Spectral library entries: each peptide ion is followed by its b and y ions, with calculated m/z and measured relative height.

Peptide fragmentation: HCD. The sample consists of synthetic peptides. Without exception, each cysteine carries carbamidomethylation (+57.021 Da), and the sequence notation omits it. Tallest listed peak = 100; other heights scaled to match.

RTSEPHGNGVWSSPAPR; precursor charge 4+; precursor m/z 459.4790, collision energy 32
175.119	9	y1+
220.634	29	y4++
264.150	6	y5++
272.172	17	y2+
343.209	16	y3+
354.675	9	b6++
383.186	7	b7++
407.863	2	b11+++
440.207	12	b8++
440.262	100	y4+
450.240	2	y8++
468.718	96	b9++
474.231	29	b4+
518.252	50	b10++
527.294	21	y5+
535.773	2	y10++
564.283	3	y11++
571.283	6	b5+
611.292	7	b11++
614.326	26	y6+
632.813	3	y12++
654.808	7	b12++
681.339	1	y13++
708.342	9	b6+
765.364	3	b7+
800.405	3	y7+
1035.497	3	b10+

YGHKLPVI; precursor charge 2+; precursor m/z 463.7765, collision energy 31
132.102	43	y1+
221.092	7	b2+
231.170	10	y2+
300.169	6	b5++
328.223	16	y3+
348.695	100	b6++
353.734	19	y6++
358.151	28	b3+
382.245	14	y7++
398.229	43	b7++
441.307	3	y4+
486.246	25	b4+
569.402	7	y5+
599.330	78	b5+
696.383	14	b6+
706.461	4	y6+
763.482	4	y7+
795.451	20	b7+

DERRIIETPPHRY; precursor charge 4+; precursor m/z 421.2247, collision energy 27
182.081	6	y1+
238.124	1	y3++
279.143	3	b4++
286.651	4	y4++
304.835	1	b7+++
335.177	14	y5++
335.685	5	b5++
338.179	6	y8+++
338.182	6	y2+
385.701	2	y6++
392.227	7	b6++
448.905	1	b11+++
456.749	35	b7++
475.241	32	y3+
500.939	1	b12+++
506.764	1	y8++
507.272	100	b8++
555.799	1	b9++
572.294	46	y4+
669.347	4	y5+
770.394	1	y6+

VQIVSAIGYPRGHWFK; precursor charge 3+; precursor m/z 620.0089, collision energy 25
147.113	2	y1+
228.134	44	b2+
294.181	1	y2+
341.218	11	b3+
630.835	6	y10++
666.354	6	y11++
674.341	2	y5+
709.870	25	y12++
759.404	46	y13++
782.923	15	b14++
815.946	100	y14++
879.976	4	y15++

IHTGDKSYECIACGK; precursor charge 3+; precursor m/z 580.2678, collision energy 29
147.113	9	y1+
204.134	11	y2+
251.150	97	b2+
352.198	12	b3+
364.165	15	y3+
435.202	22	y4+
451.722	1	b8++
500.715	1	y8++
516.243	2	b9++
524.246	14	b5+
548.286	14	y5+
596.259	5	b10++
608.278	9	y10++
665.792	1	y11++
694.303	24	y12++
708.317	22	y6+
744.827	100	y13++
813.356	9	y14++
837.359	12	y7+
1000.423	10	y8+
1087.455	13	y9+

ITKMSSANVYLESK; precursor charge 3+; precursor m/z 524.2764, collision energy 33
147.113	9	y1+
215.139	14	b2+
234.145	58	y2+
238.639	1	y4++
320.171	6	y5++
343.234	2	b3+
360.191	1	b7++
363.187	26	y3+
369.705	2	y6++
417.213	5	b8++
426.727	1	y7++
466.747	2	b9++
474.274	4	b4+
476.271	79	y4+
561.307	3	b5+
639.335	100	y5+
648.339	6	b6+
678.845	8	y12++
719.376	12	b7+
729.369	8	y13++
738.403	23	y6+
833.419	24	b8+
852.446	11	y7+
923.483	2	y8+
932.487	4	b9+
1010.515	2	y9+
1095.550	1	b10+
1097.547	6	y10+
1228.588	7	y11+

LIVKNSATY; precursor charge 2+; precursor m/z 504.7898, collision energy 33
182.081	100	y1+
227.175	58	b2+
283.129	54	y2+
326.244	5	b3+
328.211	2	b6++
354.166	1	y3+
363.729	1	b7++
414.253	3	b8++
441.198	1	y4+
448.248	1	y8++
454.339	2	b4+
555.241	3	y5+
568.382	5	b5+
655.414	7	b6+
683.336	20	y6+
726.451	18	b7+
782.404	58	y7+
827.499	7	b8+
895.488	6	y8+

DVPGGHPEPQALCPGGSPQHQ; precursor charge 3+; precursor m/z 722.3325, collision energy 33
147.076	21	y1+
215.103	10	b2+
284.135	30	y2+
312.155	1	b3+
395.180	4	b8++
404.191	37	y8++
412.194	3	y3+
484.206	11	y9++
507.736	1	b10++
509.247	31	y4+
543.254	8	b11++
563.257	8	b6+
576.267	6	y11++
596.279	5	y5+
653.300	9	y6+
660.310	2	b7+
710.322	23	y7+
789.353	17	b8+
807.374	100	y8+
967.405	14	y9+
975.947	4	y19++
1014.464	5	b10+
1080.489	2	y10+
1085.501	22	b11+
1198.585	13	b12+
1358.616	2	b13+